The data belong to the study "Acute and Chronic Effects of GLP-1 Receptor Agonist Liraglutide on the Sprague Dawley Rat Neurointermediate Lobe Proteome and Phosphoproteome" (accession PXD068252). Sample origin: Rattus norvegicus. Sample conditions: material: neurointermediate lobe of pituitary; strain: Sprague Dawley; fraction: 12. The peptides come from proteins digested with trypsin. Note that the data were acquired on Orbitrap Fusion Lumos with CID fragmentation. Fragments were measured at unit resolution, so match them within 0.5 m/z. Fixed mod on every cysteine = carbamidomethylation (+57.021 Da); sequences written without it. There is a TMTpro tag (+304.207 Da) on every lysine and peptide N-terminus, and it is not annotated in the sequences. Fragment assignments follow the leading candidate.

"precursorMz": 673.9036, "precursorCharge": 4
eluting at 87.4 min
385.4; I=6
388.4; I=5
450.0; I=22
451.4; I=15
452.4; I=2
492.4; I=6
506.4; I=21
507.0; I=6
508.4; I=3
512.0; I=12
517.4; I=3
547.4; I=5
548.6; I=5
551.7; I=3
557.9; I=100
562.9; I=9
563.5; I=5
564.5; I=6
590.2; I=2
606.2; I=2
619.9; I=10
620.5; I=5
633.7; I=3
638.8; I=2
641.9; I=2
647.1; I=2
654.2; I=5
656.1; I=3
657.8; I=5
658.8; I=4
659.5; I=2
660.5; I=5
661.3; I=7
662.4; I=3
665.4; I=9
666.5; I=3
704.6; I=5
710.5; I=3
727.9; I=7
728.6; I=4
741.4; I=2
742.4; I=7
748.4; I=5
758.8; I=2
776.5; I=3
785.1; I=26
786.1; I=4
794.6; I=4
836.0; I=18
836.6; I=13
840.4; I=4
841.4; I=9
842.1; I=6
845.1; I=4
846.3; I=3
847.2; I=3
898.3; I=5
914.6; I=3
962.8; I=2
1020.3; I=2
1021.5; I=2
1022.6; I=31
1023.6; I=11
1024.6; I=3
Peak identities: 450.0 b5++, 451.4 y1, 452.4 y1 M+1, 506.4 b6++, 512.0 y6++, 517.4 b2, 557.9 b9+++, 562.9 b7++, 564.5 y2, 619.9 b8++, 665.4 y3, 666.5 y3 M+1, 785.1 y8++, 794.6 y4, 836.0 b9++, 841.4 y9++, 1022.6 y6, 1023.6 y6 M+1
Top hit: VLHDEILNKPMETLK
Probability: 99%
Molecular formula: C103[13C]21H209N23[15N]6O33S
Mass error: +1.4 ppm
Bond coverage: 10 of 14
Neutral mass: 2691.585 Da
Residues the ladder does not order: V1-L2, H3-E5, P10-M11